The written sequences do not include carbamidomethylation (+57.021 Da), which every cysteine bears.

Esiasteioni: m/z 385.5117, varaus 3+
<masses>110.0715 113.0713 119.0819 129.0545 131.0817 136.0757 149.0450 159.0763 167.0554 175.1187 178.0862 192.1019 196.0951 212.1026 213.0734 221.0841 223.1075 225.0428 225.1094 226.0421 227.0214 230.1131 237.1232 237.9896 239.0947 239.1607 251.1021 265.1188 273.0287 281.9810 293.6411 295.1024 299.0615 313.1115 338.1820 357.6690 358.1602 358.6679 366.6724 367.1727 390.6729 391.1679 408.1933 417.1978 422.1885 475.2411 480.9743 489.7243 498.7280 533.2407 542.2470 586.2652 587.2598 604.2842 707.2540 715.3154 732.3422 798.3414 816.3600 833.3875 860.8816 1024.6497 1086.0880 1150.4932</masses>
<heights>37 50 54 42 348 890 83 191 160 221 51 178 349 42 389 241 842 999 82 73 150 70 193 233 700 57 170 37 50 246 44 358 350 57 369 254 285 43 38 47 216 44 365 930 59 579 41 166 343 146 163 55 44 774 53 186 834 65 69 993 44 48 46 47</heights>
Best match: ASYTQEHYR 99%
Mods: none
Precursor error: -1.7 ppm
Matched intensity: 63%
Bonds covered: 8 of 8
From protein: Protein-lysine methyltransferase METTL21C (METTL21C, Q5VZV1)
Taxon: Homo sapiens
Precursor neutral mass: 1153.513 Da
Order taken from the database: none
Peak annotations: 110.0715 = immonium H; 131.0817 = a2+; 136.0757 = immonium Y; 159.0763 = b2+; 175.1187 = y1+; 212.1026 = internal TQ-H2O; 223.1075 = internal SY-CO; 230.1131 = internal TQ; 237.1232 = internal YT-CO; 251.1021 = internal SY; 265.1188 = internal YT; 293.6411 = y4-H2O++; 338.1820 = y2+; 357.6690 = y5-H2O++; 358.1602 = y5-NH3++; 366.6724 = y5++; 408.1933 = y6-H2O++; 417.1978 = y6++; 475.2411 = y3+; 489.7243 = y7-H2O++; 498.7280 = y7++; 533.2407 = b5-H2O+; 542.2470 = y8++; 587.2598 = y4-NH3+; 604.2842 = y4+; 715.3154 = y5-NH3+; 732.3422 = y5+; 816.3600 = y6-NH3+; 833.3875 = y6+

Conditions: organism=Homo sapiens. Note that fragmentation was by HCD.